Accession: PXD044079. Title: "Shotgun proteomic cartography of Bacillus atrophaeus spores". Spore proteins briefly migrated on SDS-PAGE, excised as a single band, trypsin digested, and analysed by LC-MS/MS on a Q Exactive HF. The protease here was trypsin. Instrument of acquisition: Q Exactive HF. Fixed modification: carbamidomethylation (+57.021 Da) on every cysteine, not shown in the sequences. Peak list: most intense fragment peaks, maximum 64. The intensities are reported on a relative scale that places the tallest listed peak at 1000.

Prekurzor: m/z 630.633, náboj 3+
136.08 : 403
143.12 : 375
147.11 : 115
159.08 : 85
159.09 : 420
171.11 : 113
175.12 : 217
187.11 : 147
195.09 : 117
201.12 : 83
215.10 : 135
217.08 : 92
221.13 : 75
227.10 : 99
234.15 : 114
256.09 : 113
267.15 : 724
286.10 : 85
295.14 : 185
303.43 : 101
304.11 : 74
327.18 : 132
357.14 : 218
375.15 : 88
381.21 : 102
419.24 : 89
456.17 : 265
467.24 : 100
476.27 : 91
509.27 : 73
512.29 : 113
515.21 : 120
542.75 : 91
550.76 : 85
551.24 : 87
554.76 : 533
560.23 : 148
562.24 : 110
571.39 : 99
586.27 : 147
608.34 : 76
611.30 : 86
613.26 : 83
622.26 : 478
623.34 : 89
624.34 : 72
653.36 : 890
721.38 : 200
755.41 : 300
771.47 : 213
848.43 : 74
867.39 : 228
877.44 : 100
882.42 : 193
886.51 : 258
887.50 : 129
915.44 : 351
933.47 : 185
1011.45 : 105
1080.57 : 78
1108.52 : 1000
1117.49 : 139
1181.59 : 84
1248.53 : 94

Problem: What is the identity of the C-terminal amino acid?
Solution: Residue: arginine (R).

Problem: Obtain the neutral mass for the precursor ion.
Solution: 1888.877 Da, calculated as (m/z − 1.00728) × 3.

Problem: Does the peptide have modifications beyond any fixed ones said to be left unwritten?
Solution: No modifications to list.

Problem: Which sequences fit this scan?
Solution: FFTDSALPENDPHMLR
Reliability: 99%
Alternatives: none

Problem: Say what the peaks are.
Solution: 175.12 y1; 267.15 a2; 286.10 int TDS-H2O; 295.14 b2; 304.11 int TDS; 327.18 y5++; 375.15 int TDSA; 419.24 y3; 456.17 int PEND; 554.76 y9++; 611.30 y10++; 653.36 y5; 882.42 y7; 1011.45 y8; 1108.52 y9

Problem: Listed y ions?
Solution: y1, y3, y5, y7, y8, y9 and y10.

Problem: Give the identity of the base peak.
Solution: It is y9 at m/z 1108.52: the last 9 residues (PENDPHMLR), charge 1+.